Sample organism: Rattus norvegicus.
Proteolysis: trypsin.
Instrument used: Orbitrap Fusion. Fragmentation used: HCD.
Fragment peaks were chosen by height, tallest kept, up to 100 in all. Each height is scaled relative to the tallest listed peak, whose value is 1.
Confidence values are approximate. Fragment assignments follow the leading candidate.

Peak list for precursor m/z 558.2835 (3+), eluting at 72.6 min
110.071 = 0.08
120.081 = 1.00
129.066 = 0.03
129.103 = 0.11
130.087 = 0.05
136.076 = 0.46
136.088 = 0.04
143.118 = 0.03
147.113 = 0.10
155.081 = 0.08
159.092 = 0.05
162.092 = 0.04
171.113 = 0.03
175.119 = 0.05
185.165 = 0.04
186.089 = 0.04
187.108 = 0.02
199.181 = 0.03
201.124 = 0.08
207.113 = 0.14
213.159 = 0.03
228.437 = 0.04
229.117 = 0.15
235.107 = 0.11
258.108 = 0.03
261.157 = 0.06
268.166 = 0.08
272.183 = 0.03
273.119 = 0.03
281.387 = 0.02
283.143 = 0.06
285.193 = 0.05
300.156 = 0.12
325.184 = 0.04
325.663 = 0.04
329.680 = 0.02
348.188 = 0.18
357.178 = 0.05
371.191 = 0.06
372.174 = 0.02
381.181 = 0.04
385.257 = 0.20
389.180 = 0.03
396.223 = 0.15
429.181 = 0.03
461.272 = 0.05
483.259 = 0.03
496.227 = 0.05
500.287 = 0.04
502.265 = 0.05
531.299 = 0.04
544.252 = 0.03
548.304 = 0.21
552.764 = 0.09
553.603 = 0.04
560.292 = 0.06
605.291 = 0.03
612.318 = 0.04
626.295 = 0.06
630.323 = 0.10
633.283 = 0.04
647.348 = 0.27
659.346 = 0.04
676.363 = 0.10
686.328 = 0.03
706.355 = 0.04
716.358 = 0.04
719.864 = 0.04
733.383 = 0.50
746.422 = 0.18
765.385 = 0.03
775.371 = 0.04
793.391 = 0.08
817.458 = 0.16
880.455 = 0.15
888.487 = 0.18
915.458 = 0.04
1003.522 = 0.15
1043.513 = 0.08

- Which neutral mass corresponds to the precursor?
  1671.829 Da, i.e. (m/z − 1.00728) × 3.

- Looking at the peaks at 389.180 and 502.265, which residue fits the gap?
  They sit 113.085 apart, and that matches leucine or isoleucine (L/I) (residue mass 113.084).

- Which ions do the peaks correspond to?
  {"imm. F": 120.081, "y1-H2O": 129.103, "y1-NH3": 130.087, "imm. Y": 136.076, "int GL-CO": 143.118, "y1": 147.113, "int PG": 155.081, "int GL": 171.113, "int GQ": 186.089, "y2-NH3": 187.108, "int SL": 201.124, "a2": 207.113, "b2": 235.107, "y3": 261.157, "int PGL": 268.166, "int GQS": 273.119, "y7-H2O 2+": 329.680, "y4": 348.188, "b4": 389.180, "int PGLQ": 396.223, "y5": 461.272, "b5": 502.265, "y6": 548.304, "b6-H2O": 612.318, "b6": 630.323, "y7": 676.363, "int PGLQYF": 706.355, "y8-NH3": 716.358, "y14 2+": 719.864, "y8": 733.383, "b7-H2O": 775.371, "b7": 793.391, "y9": 880.455, "y10": 1043.513}

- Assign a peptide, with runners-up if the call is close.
  FSPGLQYFGQSLSGGK - 0.99
Probably mixed in: IDAAVFDPLR [z=2] - y1 175.119, b2 229.117, b3 300.156, b4 371.191, y3 385.257, y5 647.348, y6 746.422, y7 817.458, y9 1003.522